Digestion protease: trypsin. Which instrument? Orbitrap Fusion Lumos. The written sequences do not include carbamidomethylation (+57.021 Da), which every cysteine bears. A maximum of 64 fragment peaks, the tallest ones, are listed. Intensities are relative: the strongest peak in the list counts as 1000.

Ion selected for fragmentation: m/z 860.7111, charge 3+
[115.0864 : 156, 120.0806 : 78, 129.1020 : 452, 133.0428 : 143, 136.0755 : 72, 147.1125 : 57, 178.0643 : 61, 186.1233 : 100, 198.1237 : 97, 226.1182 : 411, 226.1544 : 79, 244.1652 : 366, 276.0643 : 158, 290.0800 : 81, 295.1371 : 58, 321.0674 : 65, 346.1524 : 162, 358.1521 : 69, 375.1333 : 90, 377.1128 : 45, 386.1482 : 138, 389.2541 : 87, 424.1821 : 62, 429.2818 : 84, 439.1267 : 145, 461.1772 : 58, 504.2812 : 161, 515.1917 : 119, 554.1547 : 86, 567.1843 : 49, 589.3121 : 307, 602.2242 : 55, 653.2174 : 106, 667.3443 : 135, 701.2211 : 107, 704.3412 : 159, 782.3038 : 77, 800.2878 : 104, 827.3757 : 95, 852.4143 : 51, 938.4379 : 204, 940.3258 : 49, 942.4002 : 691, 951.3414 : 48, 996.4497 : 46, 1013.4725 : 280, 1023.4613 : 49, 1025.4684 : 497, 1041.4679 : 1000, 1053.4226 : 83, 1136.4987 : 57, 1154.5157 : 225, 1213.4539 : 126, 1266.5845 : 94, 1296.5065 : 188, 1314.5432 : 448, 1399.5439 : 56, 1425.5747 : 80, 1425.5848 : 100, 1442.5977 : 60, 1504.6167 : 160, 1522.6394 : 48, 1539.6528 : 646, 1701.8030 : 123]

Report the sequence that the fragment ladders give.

Precursor at m/z 860.7111 and 3+, hence neutral mass 2579.111 Da.

In the y series, reading runs from the C-terminus and begins at water plus a proton (19.018):
y1 147.1125: +128.0947 = K
y2 244.1652: +97.0527 = P
y4 429.2818: +185.1166 = a gap that fits G + K (order open)
y5 589.3121: +160.0303 = C(+57.02)
y6 704.3412: +115.0291 = D
y8 938.4379: +234.0967 = a gap that fits A + Y, or F + S, or H + P (order open)
y9 1025.4684: +87.0305 = S
y10 1154.5157: +129.0473 = E
y11 1314.5432: +160.0275 = C(+57.02)
y12 1442.5977: +128.0545 = Q
y13 1539.6528: +97.0551 = P
End of the y ladder to MH+: 1040.47 = a gap that this step does not resolve

Reading the b ions from the N-terminus, with a proton (1.007) as the start:
b? 389.2541: +388.2468 = a gap that this step does not resolve
b? 504.2812: +115.0271 = D
b? 667.3443: +163.0631 = Y
b? 827.3757: +160.0314 = C(+57.02)
b? 942.4002: +115.0245 = D
b? 1041.4679: +99.0677 = V
b? 1266.5845: +225.1166 = a gap that fits P + Q (order open)

Result: <388.2468>DYCDVPQCES<234.0967>DC<185.1166>PK, incomplete where a mass is shown.

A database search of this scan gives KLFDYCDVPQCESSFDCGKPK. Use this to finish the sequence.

KLF accounts for the 388.2468 gap (calc. 388.247).
SF accounts for the 234.0967 gap (calc. 234.100).
GK accounts for the 185.1166 gap (calc. 185.116).
The whole peptide comes to 2579.113 Da, against 2579.111 measured.

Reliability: 0.99
Peak assignments: 120.08 imm F, 129.10 y1-H2O, 133.04 imm C(cam), 136.08 imm Y, 147.11 y1, 186.12 b3-H2O 2+, 198.12 PQ-CO internal, 226.12 PQ internal, 226.15 y2-H2O, 244.17 y2, 276.06 CD internal, 290.08 CE internal, 346.15 CGK internal, 375.13 CDV internal, 377.11 CES internal, 386.15 PQC internal, 389.25 b3, 429.28 y4, 439.13 DYC internal, 461.18 DCGK internal, 504.28 b4, 515.19 PQCE internal, 554.15 DYCD internal, 589.31 y5, 602.22 PQCES internal, 667.34 b5, 704.34 y6, 827.38 b6, 938.44 y8, 942.40 b7, 1013.47 a8, 1023.46 b8-H2O, 1025.47 y9, 1041.47 b8, 1136.50 y10-H2O, 1154.52 y10, 1266.58 b10, 1314.54 y11, 1425.57 y12-NH3, 1442.60 y12, 1522.64 y13-NH3, 1539.65 y13